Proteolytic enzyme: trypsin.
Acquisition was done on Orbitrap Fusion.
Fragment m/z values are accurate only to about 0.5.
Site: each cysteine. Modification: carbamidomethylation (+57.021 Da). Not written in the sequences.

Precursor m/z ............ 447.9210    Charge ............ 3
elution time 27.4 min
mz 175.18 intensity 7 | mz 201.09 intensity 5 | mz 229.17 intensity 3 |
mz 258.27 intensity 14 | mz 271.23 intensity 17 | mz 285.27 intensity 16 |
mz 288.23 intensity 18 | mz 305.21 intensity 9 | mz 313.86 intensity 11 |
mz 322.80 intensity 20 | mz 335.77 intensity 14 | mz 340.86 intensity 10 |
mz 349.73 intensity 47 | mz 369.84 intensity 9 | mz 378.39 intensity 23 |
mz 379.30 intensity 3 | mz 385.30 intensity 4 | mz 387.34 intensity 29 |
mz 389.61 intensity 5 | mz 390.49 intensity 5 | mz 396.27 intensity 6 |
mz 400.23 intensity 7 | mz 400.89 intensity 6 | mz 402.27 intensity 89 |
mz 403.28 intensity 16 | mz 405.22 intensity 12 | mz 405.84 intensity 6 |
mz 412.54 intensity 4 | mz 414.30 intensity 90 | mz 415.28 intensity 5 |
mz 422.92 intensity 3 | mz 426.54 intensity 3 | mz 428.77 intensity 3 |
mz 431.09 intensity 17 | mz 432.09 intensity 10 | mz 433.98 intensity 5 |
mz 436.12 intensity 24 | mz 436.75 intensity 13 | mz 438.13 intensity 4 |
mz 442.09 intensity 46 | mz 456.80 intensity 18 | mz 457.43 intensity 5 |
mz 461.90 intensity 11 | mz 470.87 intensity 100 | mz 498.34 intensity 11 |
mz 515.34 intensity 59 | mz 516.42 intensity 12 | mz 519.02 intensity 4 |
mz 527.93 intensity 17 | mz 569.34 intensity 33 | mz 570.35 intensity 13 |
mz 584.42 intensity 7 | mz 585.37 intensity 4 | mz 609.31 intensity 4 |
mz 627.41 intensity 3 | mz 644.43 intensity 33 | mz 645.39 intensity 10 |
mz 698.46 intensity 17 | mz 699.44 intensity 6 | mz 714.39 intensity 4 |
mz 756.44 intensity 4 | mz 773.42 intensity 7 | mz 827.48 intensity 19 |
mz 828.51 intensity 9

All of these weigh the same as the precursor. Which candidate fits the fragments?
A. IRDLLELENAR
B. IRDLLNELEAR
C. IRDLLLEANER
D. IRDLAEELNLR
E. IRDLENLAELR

D - IRDLAEELNLR. Matches among the b and y ions: 5 for A, 5 for B, 5 for C, 21 for D and 9 for E.

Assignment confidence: confident
Assigned peaks:
ion	m/z
b8^2	470.87
b7^2	414.30
y3	402.27
y4	515.34
b6^2	349.73
precursor-18^3	442.09
b5	569.34
y5	644.43
y6^2	387.34
y6-18^2	378.39
y5^2	322.80
b7	827.48
y2	288.23
b6	698.46
b9^2 or y9-18^2	527.93
y2-17	271.23
b5^2	285.27
y3+i	403.28
y4^2	258.27
b5+i	570.35
y4+i	516.42
b7-18^2	405.22
b8-18^2	461.90
y5-18^2	313.86
b4	498.34
y5+i	645.39
b6-18^2	340.86
b7+i	828.51
b10^2	584.42
y6	773.42
y1	175.18
b6+i	699.44
y6-17	756.44
y7^2	422.92
y5-17	627.41